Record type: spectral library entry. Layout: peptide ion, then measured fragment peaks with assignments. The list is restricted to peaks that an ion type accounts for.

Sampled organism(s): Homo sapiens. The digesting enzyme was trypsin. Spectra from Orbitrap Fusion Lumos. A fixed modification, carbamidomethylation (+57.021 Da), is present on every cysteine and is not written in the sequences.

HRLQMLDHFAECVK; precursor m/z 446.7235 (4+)
110.071 <100> (imm. H),
120.081 <98> (imm. F),
129.102 <21> (y1-H2O+),
130.086 <17> (y1-NH3+),
133.043 <19> (imm. C(cam)),
147.113 <20> (y1+),
246.181 <15> (y2+),
268.158 <27> (b4++),
294.168 <12> (b2+),
333.679 <22> (b5++),
344.512 <22> (b8+++),
361.117 <22> (int. AEC),
390.222 <14> (b6++),
406.212 <24> (y3+),
417.213 <12> (b10+++),
417.548 <15> (b10+++ M+1),
460.228 <15> (b11+++),
507.259 <14> (b8-H2O++),
516.264 <75> (b8++),
535.255 <27> (y4+),
535.310 <16> (b4+),
589.799 <19> (b9++),
606.292 <74> (y5+),
625.321 <17> (b10++),
689.839 <23> (b11++),
753.361 <24> (y6+),
894.462 <75> (b7+)
Estimated probability: 99%

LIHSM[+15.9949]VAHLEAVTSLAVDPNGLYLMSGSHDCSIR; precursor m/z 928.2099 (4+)
110.071 <11> (imm. H),
175.119 <11> (y1+),
199.181 <14> (a2+),
212.103 <9> (int. PN),
269.125 <18> (int. PNG),
364.235 <18> (b3+),
382.209 <9> (int. PNGL),
453.237 <22> (b8++),
509.781 <8> (b9++),
535.266 <18> (y4+),
574.301 <54> (b10++),
609.820 <100> (b11++),
650.293 <10> (y5+),
659.354 <45> (b12++),
700.874 <19> (b13-H2O++),
701.373 <22> (b13-H2O++ M+1),
709.879 <15> (b13++),
744.388 <23> (b14-H2O++),
753.397 <9> (b14++),
845.456 <14> (b16++),
895.412 <8> (y16-NH3++),
903.918 <69> (y16++),
931.408 <20> (y8+),
961.432 <14> (y17++),
1010.966 <14> (y18++),
1018.440 <43> (y9+),
1046.485 <14> (y19++),
1149.475 <34> (y10+),
1218.636 <9> (b11+),
1262.568 <24> (y11+),
1425.625 <29> (y12+),
1806.834 <9> (y16+)
Estimated probability: 99%

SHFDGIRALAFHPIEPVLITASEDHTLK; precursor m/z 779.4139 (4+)
110.071 <31> (imm. H),
183.150 <24> (int. PI-CO),
197.128 <18> (int. PV),
211.144 <17> (int. PI),
225.098 <35> (b2+),
310.212 <13> (int. PVL),
340.187 <28> (int. PIE),
372.167 <14> (b3+),
498.302 <27> (y4+),
564.627 <29> (b15+++),
596.979 <54> (b16+++),
608.317 <18> (b11++),
613.332 <15> (y5+),
630.001 <24> (b17+++),
676.848 <45> (b12++),
781.912 <27> (b14++),
829.406 <55> (y7+),
846.438 <100> (b15++),
894.965 <19> (b16++),
895.465 <33> (b16++ M+1),
900.442 <51> (y8+),
944.500 <96> (b17++),
983.475 <14> (y9-H2O+),
1001.041 <59> (b18++),
1114.578 <27> (y10+),
1215.631 <37> (b11+),
1352.692 <38> (b12+)
Estimated probability: 99%